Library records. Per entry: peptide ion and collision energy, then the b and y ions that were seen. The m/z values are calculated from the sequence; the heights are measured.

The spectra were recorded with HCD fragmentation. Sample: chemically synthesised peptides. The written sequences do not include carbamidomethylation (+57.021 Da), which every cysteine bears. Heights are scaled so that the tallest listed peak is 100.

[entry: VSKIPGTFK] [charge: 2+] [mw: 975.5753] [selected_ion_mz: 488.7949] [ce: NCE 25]
(147.1128 | 7) (y1);
(187.1077 | 13) (b2);
(294.1812 | 4) (y2);
(315.2027 | 18) (b3);
(395.7447 | 43) (y7 2+);
(428.2867 | 36) (b4);
(439.2607 | 71) (y8 2+);
(452.2504 | 3) (y4);
(549.3031 | 100) (y5);
(662.3872 | 38) (y6);
(683.4086 | 2) (b7);
(790.4822 | 21) (y7);
(830.4771 | 3) (b8);
(877.5142 | 18) (y8)
//

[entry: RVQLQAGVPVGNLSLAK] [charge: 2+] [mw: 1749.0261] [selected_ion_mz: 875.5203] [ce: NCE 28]
(147.1128 | 10) (y1);
(218.1499 | 18) (y2);
(331.2340 | 11) (y3);
(384.2354 | 2) (b3);
(418.2660 | 13) (y4);
(426.7561 | 4) (b8 2+);
(475.2825 | 4) (b9 2+);
(497.3195 | 3) (b4);
(524.8167 | 2) (b10 2+);
(531.3501 | 4) (y5);
(553.3275 | 2) (b11 2+);
(610.3489 | 4) (b12 2+);
(625.3780 | 6) (b5);
(645.3930 | 2) (y6);
(666.8909 | 22) (b13 2+);
(696.4152 | 6) (b6);
(702.4145 | 9) (y7);
(710.4070 | 6) (b14 2+);
(753.4366 | 5) (b7);
(766.9490 | 2) (b15 2+);
(802.4676 | 4) (b16 2+);
(852.5050 | 100) (b8);
(898.5356 | 32) (y9);
(1048.6262 | 16) (b10);
(1054.6255 | 3) (y11);
(1105.6477 | 8) (b11);
(1125.6626 | 3) (y12);
(1219.6906 | 11) (b12);
(1332.7747 | 10) (b13);
(1419.8066 | 11) (b14);
(1532.8907 | 11) (b15);
(1593.9323 | 1) (y16);
(1603.9279 | 9) (b16)
//

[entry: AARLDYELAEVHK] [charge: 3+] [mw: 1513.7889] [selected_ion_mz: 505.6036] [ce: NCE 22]
(147.1128 | 15) (y1);
(284.1717 | 8) (y2);
(292.1635 | 19) (y5 2+);
(345.6821 | 6) (b6 2+);
(348.7056 | 42) (y6 2+);
(383.2401 | 13) (y3);
(410.2034 | 47) (b7 2+);
(413.2269 | 8) (y7 2+);
(466.7455 | 29) (b8 2+);
(494.7585 | 15) (y8 2+);
(502.2640 | 16) (b9 2+);
(512.2827 | 40) (y4);
(527.2936 | 27) (b5);
(566.7853 | 3) (b10 2+);
(583.3198 | 100) (y5);
(684.8489 | 24) (b12 2+);
(686.8646 | 5) (y11 2+);
(690.3569 | 35) (b6);
(696.4039 | 58) (y6);
(722.3832 | 3) (y12 2+);
(819.3995 | 95) (b7);
(825.4465 | 76) (y7);
(932.4836 | 16) (b8);
(1132.5634 | 3) (b10)
//

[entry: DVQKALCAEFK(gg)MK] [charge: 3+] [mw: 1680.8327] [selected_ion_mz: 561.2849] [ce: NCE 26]
(147.1128 | 9) (y1);
(215.1026 | 35) (b2);
(278.1533 | 14) (y2);
(328.1923 | 3) (b6 2+);
(334.1834 | 9) (y4 2+);
(343.1612 | 10) (b3);
(398.7047 | 4) (y5 2+);
(408.2076 | 16) (b7 2+);
(434.2233 | 6) (y6 2+);
(443.7262 | 11) (b8 2+);
(471.2562 | 3) (b4);
(508.2475 | 5) (b9 2+);
(514.2386 | 17) (y7 2+);
(520.2912 | 29) (y3);
(542.2933 | 23) (b5);
(570.7806 | 5) (y8 2+);
(606.2992 | 3) (y9 2+);
(655.3774 | 28) (b6);
(667.3596 | 75) (y4);
(670.3467 | 35) (y10 2+);
(702.8506 | 4) (b11 2+);
(734.3760 | 100) (y11 2+);
(796.4022 | 43) (y5);
(815.4080 | 14) (b7);
(867.4393 | 41) (y6);
(886.4451 | 14) (b8);
(1015.4877 | 10) (b9);
(1027.4700 | 9) (y7);
(1140.5540 | 3) (y8);
(1211.5912 | 3) (y9)
//

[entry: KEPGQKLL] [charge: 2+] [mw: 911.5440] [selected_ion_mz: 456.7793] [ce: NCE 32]
(132.1019 | 6) (y1);
(245.1860 | 13) (y2);
(258.1448 | 21) (b2);
(328.2105 | 21) (y6 2+);
(373.2809 | 13) (y3);
(391.2320 | 15) (b7 2+);
(540.2776 | 10) (b5);
(558.3610 | 6) (y5);
(655.4138 | 100) (y6);
(668.3726 | 16) (b6);
(781.4567 | 5) (b7);
(784.4564 | 5) (y7)
//

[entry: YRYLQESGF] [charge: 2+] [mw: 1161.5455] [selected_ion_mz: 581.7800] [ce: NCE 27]
(166.0863 | 100) (y1);
(223.1077 | 86) (y2);
(310.1397 | 28) (y3);
(320.1717 | 12) (b2);
(362.6925 | 8) (b5 2+);
(427.2138 | 9) (b6 2+);
(439.1823 | 8) (y4);
(470.7298 | 6) (b7 2+);
(483.2350 | 6) (b3);
(499.2405 | 7) (b8 2+);
(567.2409 | 8) (y5);
(596.3191 | 37) (b4);
(680.3250 | 2) (y6);
(724.3777 | 65) (b5);
(843.3883 | 2) (y7);
(853.4203 | 83) (b6);
(940.4523 | 84) (b7);
(997.4738 | 81) (b8);
(999.4894 | 2) (y8)
//

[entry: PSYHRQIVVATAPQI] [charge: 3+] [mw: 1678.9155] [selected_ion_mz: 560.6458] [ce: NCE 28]
(132.1019 | 36) (y1);
(260.1605 | 6) (y2);
(357.2133 | 53) (y3);
(385.1906 | 2) (b6 2+);
(428.2504 | 6) (y4);
(441.7327 | 19) (b7 2+);
(491.2669 | 38) (b8 2+);
(540.8011 | 40) (b9 2+);
(576.3196 | 57) (b10 2+);
(626.8435 | 77) (b11 2+);
(662.3621 | 100) (b12 2+);
(710.8884 | 11) (b13 2+);
(774.9177 | 34) (b14 2+);
(882.4581 | 4) (b7);
(981.5265 | 6) (b8);
(1080.5948 | 6) (b9);
(1151.6320 | 4) (b10);
(1323.7168 | 6) (b12)
//

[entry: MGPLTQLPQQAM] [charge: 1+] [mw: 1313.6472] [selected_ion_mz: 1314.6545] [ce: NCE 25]
(349.1540 | 6) (y3);
(399.2061 | 2) (b4);
(477.2126 | 1) (y4);
(500.2537 | 3) (b5);
(574.2654 | 100) (y5);
(628.3123 | 10) (b6);
(687.3494 | 28) (y6);
(741.3964 | 60) (b7);
(815.4080 | 4) (y7);
(838.4492 | 3) (b8);
(916.4557 | 4) (y8);
(966.5077 | 6) (b9);
(1094.5663 | 14) (b10);
(1126.5925 | 8) (y10);
(1165.6034 | 17) (b11);
(1183.6140 | 1) (y11)
//

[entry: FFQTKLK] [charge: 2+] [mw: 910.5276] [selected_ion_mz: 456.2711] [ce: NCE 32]
(147.1128 | 30) (y1);
(260.1969 | 19) (y2);
(295.1441 | 18) (b2);
(309.2027 | 2) (y5 2+);
(382.7369 | 24) (y6 2+);
(388.2918 | 17) (y3);
(423.2027 | 2) (b3);
(489.3395 | 56) (y4);
(524.2504 | 2) (b4);
(617.3981 | 100) (y5);
(764.4665 | 69) (y6)
//

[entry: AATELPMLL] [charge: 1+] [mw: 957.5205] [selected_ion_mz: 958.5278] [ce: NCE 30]
(244.1292 | 12) (b3);
(245.1860 | 20) (y2);
(373.1718 | 34) (b4);
(376.2264 | 7) (y3);
(473.2792 | 100) (y4);
(486.2558 | 13) (b5);
(583.3086 | 7) (b6);
(586.3633 | 12) (y5);
(714.3491 | 14) (b7);
(827.4332 | 7) (b8)
//

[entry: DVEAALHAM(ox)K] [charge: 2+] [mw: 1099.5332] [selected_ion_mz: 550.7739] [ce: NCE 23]
(147.1128 | 24) (y1);
(215.1026 | 74) (b2);
(294.1482 | 25) (y2);
(344.1452 | 38) (b3);
(365.1853 | 34) (y3);
(379.2049 | 8) (y7 2+);
(415.1823 | 27) (b4);
(443.7262 | 100) (y8 2+);
(486.2195 | 32) (b5);
(493.2604 | 33) (y9 2+);
(502.2442 | 38) (y4);
(599.3035 | 14) (b6);
(615.3283 | 34) (y5);
(686.3654 | 39) (y6);
(736.3624 | 24) (b7);
(757.4025 | 65) (y7);
(807.3995 | 25) (b8);
(886.4451 | 83) (y8);
(954.4349 | 26) (b9)
//

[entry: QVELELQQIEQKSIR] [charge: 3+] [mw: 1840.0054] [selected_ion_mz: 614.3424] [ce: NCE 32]
(175.1190 | 17) (y1);
(228.1343 | 20) (b2);
(288.2030 | 8) (y2);
(316.1979 | 2) (y5 2+);
(357.1768 | 9) (b3);
(375.2350 | 40) (y3);
(380.7192 | 3) (y6 2+);
(437.2613 | 14) (y7 2+);
(501.2906 | 21) (y8 2+);
(503.3300 | 24) (y4);
(565.3198 | 32) (y9 2+);
(621.8619 | 90) (y10 2+);
(631.3886 | 45) (y5);
(686.3832 | 83) (y11 2+);
(742.9252 | 59) (y12 2+);
(760.4312 | 100) (y6);
(807.4465 | 73) (y13 2+);
(856.9807 | 10) (y14 2+);
(873.5153 | 65) (y7);
(1001.5738 | 72) (y8);
(1129.6324 | 29) (y9);
(1242.7164 | 10) (y10)
//

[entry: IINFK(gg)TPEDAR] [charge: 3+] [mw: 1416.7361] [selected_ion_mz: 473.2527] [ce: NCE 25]
(175.1190 | 3) (y1);
(227.1754 | 25) (b2);
(246.1561 | 21) (y2);
(294.1428 | 33) (y5 2+);
(341.2183 | 8) (b3);
(344.6667 | 8) (y6 2+);
(361.1830 | 5) (y3);
(416.2398 | 2) (b6 2+);
(465.7356 | 10) (y7 2+);
(490.2256 | 7) (y4);
(539.2698 | 26) (y8 2+);
(587.2784 | 100) (y5);
(596.2913 | 44) (y9 2+);
(652.8333 | 15) (y10 2+);
(688.3260 | 48) (y6);
(831.4723 | 4) (b6);
(930.4639 | 13) (y7)
//

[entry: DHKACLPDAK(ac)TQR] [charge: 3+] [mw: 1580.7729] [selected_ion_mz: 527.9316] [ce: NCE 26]
(175.1190 | 3) (y1);
(253.0931 | 11) (b2);
(287.6690 | 3) (y4 2+);
(303.1775 | 4) (y2);
(306.6316 | 3) (b5 2+);
(323.1876 | 5) (y5 2+);
(363.1736 | 37) (b6 2+);
(381.1881 | 2) (b3);
(404.2252 | 20) (y3);
(411.7000 | 8) (b7 2+);
(429.2274 | 100) (y7 2+);
(452.2252 | 4) (b4);
(469.2134 | 16) (b8 2+);
(485.7694 | 4) (y8 2+);
(504.7320 | 7) (b9 2+);
(574.3307 | 18) (y4);
(589.7848 | 7) (b10 2+);
(612.2559 | 8) (b5);
(640.3086 | 2) (b11 2+);
(645.3679 | 26) (y5);
(665.3508 | 17) (y11 2+);
(725.3399 | 32) (b6);
(760.3948 | 24) (y6);
(857.4476 | 62) (y7);
(937.4196 | 2) (b8);
(1008.4567 | 1) (b9)
//